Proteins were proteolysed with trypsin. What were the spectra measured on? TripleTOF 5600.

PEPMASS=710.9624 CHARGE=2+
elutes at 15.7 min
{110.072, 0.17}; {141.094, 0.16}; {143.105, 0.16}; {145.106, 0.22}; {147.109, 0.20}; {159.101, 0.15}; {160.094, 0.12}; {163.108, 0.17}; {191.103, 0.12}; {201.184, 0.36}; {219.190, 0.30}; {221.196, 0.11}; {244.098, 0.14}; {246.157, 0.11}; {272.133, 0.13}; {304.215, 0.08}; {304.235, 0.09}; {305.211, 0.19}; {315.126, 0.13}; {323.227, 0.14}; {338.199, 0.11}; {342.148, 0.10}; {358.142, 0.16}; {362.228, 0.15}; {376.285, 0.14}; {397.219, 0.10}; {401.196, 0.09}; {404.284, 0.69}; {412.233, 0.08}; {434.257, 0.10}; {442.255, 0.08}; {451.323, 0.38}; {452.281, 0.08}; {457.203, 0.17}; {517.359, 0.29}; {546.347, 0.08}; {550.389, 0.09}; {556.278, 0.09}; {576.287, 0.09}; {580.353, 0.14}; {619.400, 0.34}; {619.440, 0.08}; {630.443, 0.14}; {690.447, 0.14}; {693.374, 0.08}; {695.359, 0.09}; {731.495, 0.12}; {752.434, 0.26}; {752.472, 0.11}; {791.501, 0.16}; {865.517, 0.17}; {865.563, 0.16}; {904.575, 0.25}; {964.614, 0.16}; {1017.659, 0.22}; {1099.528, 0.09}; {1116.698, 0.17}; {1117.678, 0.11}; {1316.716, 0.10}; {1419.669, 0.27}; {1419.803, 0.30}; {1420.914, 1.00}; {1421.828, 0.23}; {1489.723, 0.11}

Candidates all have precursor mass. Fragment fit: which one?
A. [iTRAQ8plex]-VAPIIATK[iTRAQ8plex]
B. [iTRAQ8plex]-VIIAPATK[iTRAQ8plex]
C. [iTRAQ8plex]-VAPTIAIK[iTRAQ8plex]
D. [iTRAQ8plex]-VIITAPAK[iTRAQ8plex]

Candidate D, [iTRAQ8plex]-VIITAPAK[iTRAQ8plex]. How many b and y ions does each candidate match? 3 for A, 7 for B, 3 for C and 10 for D.

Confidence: confident
Fragment annotation: 305.211 = cleaved tag | 376.285 = a1 | 404.284 = b1 | 451.323 = y1 | 517.359 = b2 | 619.400 = y3 | 630.443 = b3 | 690.447 = y4 | 731.495 = b4 | 791.501 = y5 | 904.575 = y6 | 1017.659 = y7